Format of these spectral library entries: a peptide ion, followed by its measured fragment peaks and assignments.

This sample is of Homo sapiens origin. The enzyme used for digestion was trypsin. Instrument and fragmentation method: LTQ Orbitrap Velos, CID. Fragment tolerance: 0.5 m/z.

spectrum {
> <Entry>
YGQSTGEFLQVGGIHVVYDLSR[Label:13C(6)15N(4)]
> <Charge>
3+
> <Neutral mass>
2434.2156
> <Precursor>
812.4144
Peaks
{613.41, 26%} "y11^2"
{614.43, 10%}
{662.61, 13%}
{663.36, 17%} "y5"
{695.62, 18%}
{717.71, 12%}
{718.47, 26%}
{726.76, 11%} "y13^2"
{727.45, 16%}
{728.42, 10%}
{732.84, 14%}
{733.52, 15%}
{752.36, 10%}
{762.36, 28%} "y6"
{763.31, 15%} "y6 M+1"
{777.47, 16%}
{783.59, 39%} "y14^2"
{856.78, 21%}
{857.56, 23%}
{861.45, 23%} "y7"
{862.51, 12%} "y7 M+1"
{872.39, 10%}
{911.59, 11%}
{921.61, 16%} "y16^2"
{940.40, 9%}
{950.15, 100%} "y17^2"
{951.09, 34%}
{998.42, 18%} "y8"
{999.54, 17%}
{1000.58, 38%} "y18^2"
{1001.53, 24%}
{1026.09, 36%} "b19^2"
{1027.17, 17%}
{1035.25, 15%}
{1044.09, 94%} "y19^2"
{1045.04, 26%}
{1096.47, 9%}
{1225.67, 21%} "y11"
{1226.55, 13%} "y11 M+1"
{1324.64, 12%} "b13 or y12"
}
How sure: confident

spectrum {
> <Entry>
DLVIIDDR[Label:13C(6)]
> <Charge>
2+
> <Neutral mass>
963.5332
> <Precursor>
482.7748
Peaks
{201.09, 20%} "a2"
{229.12, 31%} "b2"
{251.14, 9%}
{283.33, 8%}
{296.28, 6%} "y2"
{328.25, 39%} "b3"
{329.22, 6%}
{368.66, 8%} "y6^2"
{396.41, 3%}
{409.35, 3%}
{411.23, 20%} "y3"
{425.49, 3%}
{441.28, 21%} "b4"
{442.22, 4%} "b4 M+1"
{445.87, 4%}
{447.05, 5%}
{448.07, 3%}
{455.38, 4%}
{521.33, 3%}
{522.28, 4%}
{524.24, 64%} "y4"
{525.23, 9%} "y4 M+1"
{554.28, 7%} "b5"
{558.38, 3%}
{600.70, 4%}
{606.34, 4%}
{610.40, 4%}
{622.58, 7%}
{623.47, 4%}
{636.48, 4%}
{637.40, 100%} "y5"
{638.34, 19%} "y5 M+1"
{657.66, 3%}
{658.48, 3%}
{667.62, 3%}
{684.46, 4%}
{685.44, 10%}
{687.39, 7%}
{736.43, 27%} "y6"
{737.49, 7%} "y6 M+1"
}
How sure: confident

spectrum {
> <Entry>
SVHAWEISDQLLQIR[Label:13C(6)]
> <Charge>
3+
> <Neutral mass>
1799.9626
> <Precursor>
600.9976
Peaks
{294.27, 10%} "y2"
{342.34, 6%}
{422.25, 39%} "y3"
{423.32, 6%} "y3 M+1"
{486.76, 7%}
{513.33, 9%} "b9^2"
{518.34, 7%} "y4-17"
{535.28, 100%} "y4"
{536.28, 22%} "y4 M+1"
{563.34, 8%}
{568.40, 12%} "b10-18^2"
{569.37, 6%}
{570.19, 7%}
{619.96, 9%}
{625.03, 12%}
{630.24, 6%}
{631.31, 11%} "y5-17"
{633.93, 51%} "b11^2"
{634.85, 11%}
{648.42, 37%} "y5"
{649.41, 10%} "y5 M+1"
{676.43, 7%}
{681.51, 10%} "b12-18^2"
{690.47, 30%} "b12^2"
{691.35, 8%}
{710.27, 14%} "b6"
{745.43, 14%} "b13-18^2"
{746.39, 18%}
{754.48, 23%} "b13^2"
{755.44, 11%}
{776.47, 9%} "y6"
{811.04, 22%} "b14^2"
{811.90, 10%}
{823.30, 22%} "b7"
{824.34, 11%} "b7 M+1"
{858.43, 6%}
{859.43, 15%}
{972.43, 9%}
{1153.41, 7%} "b10"
{1154.48, 6%}
}
How sure: confident

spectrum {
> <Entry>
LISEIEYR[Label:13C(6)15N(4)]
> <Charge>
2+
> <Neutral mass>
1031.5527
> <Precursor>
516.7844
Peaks
{185.16, 2%} "y1"
{199.10, 21%} "a2"
{200.17, 2%}
{227.13, 13%} "b2"
{301.23, 2%}
{314.25, 3%} "b3"
{330.07, 2%} "y2-18"
{348.26, 8%} "y2"
{394.71, 4%}
{403.43, 3%}
{423.82, 4%}
{425.14, 5%} "b4-18"
{426.24, 3%}
{443.29, 4%} "b4"
{451.10, 4%}
{465.47, 9%}
{473.35, 3%}
{476.30, 4%}
{477.22, 13%} "y3"
{481.43, 3%}
{589.41, 2%}
{590.29, 17%} "y4"
{591.30, 4%} "y4 M+1"
{596.21, 3%}
{604.19, 2%}
{667.47, 2%} "b6-18"
{673.50, 3%}
{683.27, 6%}
{684.51, 3%}
{685.31, 2%}
{719.37, 6%} "y5"
{736.36, 4%}
{756.42, 2%}
{804.46, 3%}
{805.40, 11%}
{806.38, 100%} "y6"
{807.38, 36%} "y6 M+1"
{846.44, 3%}
{849.40, 3%}
{919.41, 4%} "y7"
}
How sure: confident